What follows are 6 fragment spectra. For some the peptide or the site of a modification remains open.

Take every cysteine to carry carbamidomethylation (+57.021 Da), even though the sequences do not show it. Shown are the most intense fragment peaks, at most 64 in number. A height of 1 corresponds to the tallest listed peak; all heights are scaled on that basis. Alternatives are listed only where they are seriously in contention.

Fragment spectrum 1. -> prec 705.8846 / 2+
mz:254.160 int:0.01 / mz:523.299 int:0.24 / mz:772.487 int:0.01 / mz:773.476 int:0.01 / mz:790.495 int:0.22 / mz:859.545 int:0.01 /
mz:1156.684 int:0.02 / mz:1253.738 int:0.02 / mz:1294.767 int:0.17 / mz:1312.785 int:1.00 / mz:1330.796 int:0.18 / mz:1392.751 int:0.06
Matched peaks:
| m/z | ion |
|---|---|
| 523.299 | y5 |
| 254.160 | b2 +RP |
| 1156.684 | y11-H3PO4 |
| 790.495 | b7-H3PO4 |
Proposed peptides:
* RPILQLS[Phospho]PPGPR | 0.90
Modified residues: phosphorylation on S7 | Chemical formula: C60H104N19O18P | Protein: Formin-binding protein 4 (FNBP4, Q8N3X1) | Protein's organism: Homo sapiens | Observed mass: 1409.755 Da

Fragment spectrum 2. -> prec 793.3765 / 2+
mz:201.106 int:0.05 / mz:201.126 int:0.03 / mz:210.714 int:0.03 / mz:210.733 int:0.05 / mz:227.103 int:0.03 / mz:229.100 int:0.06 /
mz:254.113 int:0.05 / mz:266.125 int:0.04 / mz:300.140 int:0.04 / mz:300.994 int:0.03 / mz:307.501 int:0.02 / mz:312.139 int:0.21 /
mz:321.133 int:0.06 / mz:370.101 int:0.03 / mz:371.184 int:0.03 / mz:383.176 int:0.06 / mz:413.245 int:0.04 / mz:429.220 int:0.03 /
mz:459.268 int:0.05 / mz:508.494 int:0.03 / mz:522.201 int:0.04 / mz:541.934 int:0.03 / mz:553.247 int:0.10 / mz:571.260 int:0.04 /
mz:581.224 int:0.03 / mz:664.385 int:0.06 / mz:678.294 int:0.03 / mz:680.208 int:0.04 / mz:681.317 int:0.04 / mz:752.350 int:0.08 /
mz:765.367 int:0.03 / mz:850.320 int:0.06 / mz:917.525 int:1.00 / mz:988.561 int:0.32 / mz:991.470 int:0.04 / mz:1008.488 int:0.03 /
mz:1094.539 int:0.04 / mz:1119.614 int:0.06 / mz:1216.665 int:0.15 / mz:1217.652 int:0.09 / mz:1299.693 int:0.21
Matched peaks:
| m/z | ion |
|---|---|
| 664.385 | y5 |
| 917.525 | y8 +PGV |
| 459.268 | y8++ |
| 988.561 | y9 +A |
| 1119.614 | y10 +M |
| 1216.665 | y11 +P |
| 370.101 | b3 +STT[Phospho] |
| 1299.693 | y12-H3PO4 |
| 571.260 | b6-H3PO4 |
| 300.140 | int. PMA |
Proposed peptides:
* STT[Phospho]PMAPGVFLTQR | 0.70
* S[Phospho]TTPMAPGVFLTQR | 0.10
* something else | 0.20
Protein: Histone lysine demethylase PHF8 (PHF8, Q9UPP1) | Protein's organism: Homo sapiens | Observed mass: 1584.738 Da

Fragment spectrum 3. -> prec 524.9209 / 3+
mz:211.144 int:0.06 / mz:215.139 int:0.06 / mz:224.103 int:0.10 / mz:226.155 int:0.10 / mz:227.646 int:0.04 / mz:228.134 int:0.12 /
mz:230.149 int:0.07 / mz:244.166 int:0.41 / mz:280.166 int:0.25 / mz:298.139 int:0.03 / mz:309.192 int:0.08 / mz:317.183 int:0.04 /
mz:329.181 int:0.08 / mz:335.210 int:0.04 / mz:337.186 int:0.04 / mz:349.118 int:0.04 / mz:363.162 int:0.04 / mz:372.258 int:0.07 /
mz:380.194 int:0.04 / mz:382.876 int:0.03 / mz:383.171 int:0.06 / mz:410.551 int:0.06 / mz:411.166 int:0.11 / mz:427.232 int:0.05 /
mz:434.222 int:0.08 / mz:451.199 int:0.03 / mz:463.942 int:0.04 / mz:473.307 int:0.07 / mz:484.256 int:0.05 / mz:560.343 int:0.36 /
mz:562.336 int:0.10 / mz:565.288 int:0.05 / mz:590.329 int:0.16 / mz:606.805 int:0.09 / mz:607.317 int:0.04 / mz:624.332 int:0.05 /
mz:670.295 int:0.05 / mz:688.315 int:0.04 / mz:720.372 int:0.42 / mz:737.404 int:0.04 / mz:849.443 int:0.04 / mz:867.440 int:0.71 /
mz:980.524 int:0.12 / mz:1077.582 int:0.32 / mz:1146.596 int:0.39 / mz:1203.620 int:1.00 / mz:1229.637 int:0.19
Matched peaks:
| m/z | ion |
|---|---|
| 244.166 | y2 +PK |
| 372.258 | y3 +K |
| 473.307 | y4 +T |
| 560.343 | y5 +S |
| 720.372 | y6 +C |
| 867.440 | y7 +F |
| 434.222 | y7++ |
| 980.524 | y8 +I |
| 1077.582 | y9 +P |
| 228.134 | b3 +GGL |
| 329.181 | b4 +T |
| 226.155 | y2-H2O |
| 849.443 | y7-H2O |
| 1146.596 | y10-H3PO4 |
| 624.332 | y11-H3PO4++ |
| 688.315 | b7-H2O |
| 211.144 | int. PI |
| 215.139 | int. LT |
| 230.149 | int. TK |
| 317.183 | int. STK |
| 349.118 | int. CST |
Proposed peptides:
* GGLTS[Phospho]PIFCSTKPK | 0.95
Modified residues: phosphorylation on S5 | Chemical formula: C66H110N17O23PS | Protein: Proline-rich protein 12 (PRR12, Q9ULL5) | Protein's organism: Homo sapiens | Observed mass: 1571.741 Da

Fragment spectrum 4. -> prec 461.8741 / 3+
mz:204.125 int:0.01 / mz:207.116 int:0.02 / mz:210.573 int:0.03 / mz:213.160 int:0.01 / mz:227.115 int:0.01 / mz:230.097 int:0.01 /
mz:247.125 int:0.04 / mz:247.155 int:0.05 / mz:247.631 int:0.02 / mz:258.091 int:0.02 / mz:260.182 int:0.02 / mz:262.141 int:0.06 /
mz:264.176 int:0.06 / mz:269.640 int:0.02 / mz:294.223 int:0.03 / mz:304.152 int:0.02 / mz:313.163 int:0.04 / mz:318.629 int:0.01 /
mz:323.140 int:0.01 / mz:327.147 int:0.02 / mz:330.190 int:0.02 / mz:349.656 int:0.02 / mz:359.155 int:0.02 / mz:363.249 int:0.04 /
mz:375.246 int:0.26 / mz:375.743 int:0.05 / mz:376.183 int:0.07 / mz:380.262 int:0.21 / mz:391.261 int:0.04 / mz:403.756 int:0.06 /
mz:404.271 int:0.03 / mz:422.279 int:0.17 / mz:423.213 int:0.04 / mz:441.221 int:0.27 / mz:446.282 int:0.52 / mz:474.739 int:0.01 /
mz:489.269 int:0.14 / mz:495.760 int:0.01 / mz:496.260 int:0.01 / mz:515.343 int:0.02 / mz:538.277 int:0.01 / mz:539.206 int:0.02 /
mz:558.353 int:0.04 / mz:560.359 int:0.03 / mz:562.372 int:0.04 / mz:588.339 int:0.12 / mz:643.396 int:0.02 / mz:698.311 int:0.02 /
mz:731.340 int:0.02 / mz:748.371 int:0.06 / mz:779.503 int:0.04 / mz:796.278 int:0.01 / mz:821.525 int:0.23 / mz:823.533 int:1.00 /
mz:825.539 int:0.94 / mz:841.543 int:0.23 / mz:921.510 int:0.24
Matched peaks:
| m/z | ion |
|---|---|
| 262.141 | y2 +DK |
| 376.183 | y3 +N |
| 489.269 | y4 +L |
| 588.339 | y5 +V |
| 748.371 | y6 +C |
| 423.213 | y7++ +P |
| 539.206 | b4 |
| 318.629 | b5++ +P |
| 796.278 | b6 +C |
| 359.155 | y3-NH3 |
| 731.340 | y6-NH3 |
| 227.115 | b2-NH3 |
| 313.163 | b3-H3PO4 |
| 441.221 | b4-H3PO4 |
| 538.277 | b5-H3PO4 |
| 269.640 | b5-H3PO4++ |
| 698.311 | b6-H3PO4 |
| 349.656 | b6-H3PO4++ |
Proposed peptides:
* SRS[Phospho]QPCVLNDK | 0.85
* S[Phospho]RSQPCVLNDK | 0.15
Modified residues: phosphorylation on S3 | Chemical formula: C52H91N18O22PS | Protein: Protein FAM53B (FAM53B, Q14153) | Protein's organism: Homo sapiens | Observed mass: 1382.600 Da

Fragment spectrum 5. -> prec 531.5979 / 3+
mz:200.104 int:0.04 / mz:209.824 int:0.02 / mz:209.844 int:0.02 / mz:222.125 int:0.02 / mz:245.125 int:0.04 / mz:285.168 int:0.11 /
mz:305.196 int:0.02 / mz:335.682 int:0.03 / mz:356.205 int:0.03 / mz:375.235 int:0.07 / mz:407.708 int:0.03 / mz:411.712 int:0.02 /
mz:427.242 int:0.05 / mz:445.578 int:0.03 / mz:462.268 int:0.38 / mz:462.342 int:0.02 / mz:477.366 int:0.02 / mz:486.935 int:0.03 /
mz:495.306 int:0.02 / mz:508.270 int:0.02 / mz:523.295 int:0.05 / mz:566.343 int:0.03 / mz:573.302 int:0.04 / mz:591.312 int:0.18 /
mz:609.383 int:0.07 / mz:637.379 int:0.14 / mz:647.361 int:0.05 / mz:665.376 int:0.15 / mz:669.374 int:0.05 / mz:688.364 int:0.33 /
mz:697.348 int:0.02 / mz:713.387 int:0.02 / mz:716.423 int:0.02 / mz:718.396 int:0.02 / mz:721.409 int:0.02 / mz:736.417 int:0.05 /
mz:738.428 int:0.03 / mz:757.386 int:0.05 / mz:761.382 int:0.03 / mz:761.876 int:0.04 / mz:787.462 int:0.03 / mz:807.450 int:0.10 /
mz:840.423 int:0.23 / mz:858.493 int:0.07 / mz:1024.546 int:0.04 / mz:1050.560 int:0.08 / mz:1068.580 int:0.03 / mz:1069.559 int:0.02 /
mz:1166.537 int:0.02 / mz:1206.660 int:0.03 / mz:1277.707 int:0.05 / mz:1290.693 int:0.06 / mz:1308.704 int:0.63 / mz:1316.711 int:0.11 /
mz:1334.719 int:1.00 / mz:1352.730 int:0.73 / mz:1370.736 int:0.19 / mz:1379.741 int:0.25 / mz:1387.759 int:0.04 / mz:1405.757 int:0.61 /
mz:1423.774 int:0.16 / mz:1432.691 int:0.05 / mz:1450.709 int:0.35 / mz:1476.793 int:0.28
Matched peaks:
| m/z | ion |
|---|---|
| 375.235 | y3 +LSR |
| 462.268 | y4 +S |
| 591.312 | y5 +E |
| 688.364 | y6 +P |
| 697.348 | y12++ |
| 1450.709 | y13 +G |
| 761.382 | y14++ +A |
| 200.104 | b3 +AAG |
| 427.242 | b5 +AR |
| 637.379 | b7 +PL |
| 738.428 | b8 +T |
| 245.125 | y2-NH3 |
| 573.302 | y5-H2O |
| 335.682 | y6-H2O++ |
| 757.386 | y7-H3PO4 |
| 1068.580 | y10-H3PO4 |
| 1352.730 | y13-H3PO4 |
| 1432.691 | y13-H2O |
| 1423.774 | y14-H3PO4 |
| 807.450 | b9-H3PO4 |
| 609.383 | a7 |
| 285.168 | int. GAR |
| 356.205 | int. AGAR |
Proposed peptides:
* AAGARPLTS[Phospho]PESLSR | 0.98
Modified residues: phosphorylation on S9 | Chemical formula: C63H110N21O25P | Protein: Large proline-rich protein BAG6 (BAG6, P46379) | Protein's organism: Homo sapiens | Observed mass: 1591.772 Da

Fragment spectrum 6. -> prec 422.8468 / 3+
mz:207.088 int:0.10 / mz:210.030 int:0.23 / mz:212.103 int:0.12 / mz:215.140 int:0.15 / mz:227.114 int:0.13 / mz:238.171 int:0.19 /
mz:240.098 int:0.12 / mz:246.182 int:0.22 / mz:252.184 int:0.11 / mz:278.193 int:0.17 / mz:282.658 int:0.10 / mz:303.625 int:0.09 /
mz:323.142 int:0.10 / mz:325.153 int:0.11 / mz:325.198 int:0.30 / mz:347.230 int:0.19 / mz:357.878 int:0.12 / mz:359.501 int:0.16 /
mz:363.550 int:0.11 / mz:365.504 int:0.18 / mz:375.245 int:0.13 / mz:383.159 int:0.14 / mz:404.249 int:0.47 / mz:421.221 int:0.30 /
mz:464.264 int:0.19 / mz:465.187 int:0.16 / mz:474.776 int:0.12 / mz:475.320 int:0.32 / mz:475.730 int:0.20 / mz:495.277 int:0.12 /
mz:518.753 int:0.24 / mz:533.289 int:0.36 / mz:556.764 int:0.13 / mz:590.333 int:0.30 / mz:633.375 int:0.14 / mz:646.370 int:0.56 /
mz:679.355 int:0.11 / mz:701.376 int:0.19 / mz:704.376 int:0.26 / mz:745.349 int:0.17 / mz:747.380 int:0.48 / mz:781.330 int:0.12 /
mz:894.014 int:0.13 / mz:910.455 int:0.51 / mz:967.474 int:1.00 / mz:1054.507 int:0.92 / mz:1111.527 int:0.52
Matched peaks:
| m/z | ion |
|---|---|
| 246.182 | y2 +VK |
| 347.230 | y3 +T |
| 404.249 | y4 +G |
| 590.333 | y5 +W |
| 704.376 | y6 +N |
| 421.221 | y7++ +H |
| 910.455 | y8-H2O |
| 967.474 | y9-H2O |
| 1054.507 | y10-H3PO4 |
| 1111.527 | y11-H3PO4 |
| 465.187 | b6-H3PO4 |
| 383.159 | b8-H3PO4++ |
Proposed peptides:
* GGS[Phospho]GSHNWGTVK | 0.75
* GGSGS[Phospho]HNWGTVK | 0.20
Protein: SERPINE1 mRNA-binding protein 1 (SERBP1, Q8NC51) | Protein's organism: Homo sapiens | Observed mass: 1265.519 Da

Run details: The material is from Homo sapiens. The proteins were cleaved with trypsin. Note that the instrument was Q Exactive HF-X. Where isotope peaks gave a fragment's charge, it was converted to its singly charged m/z.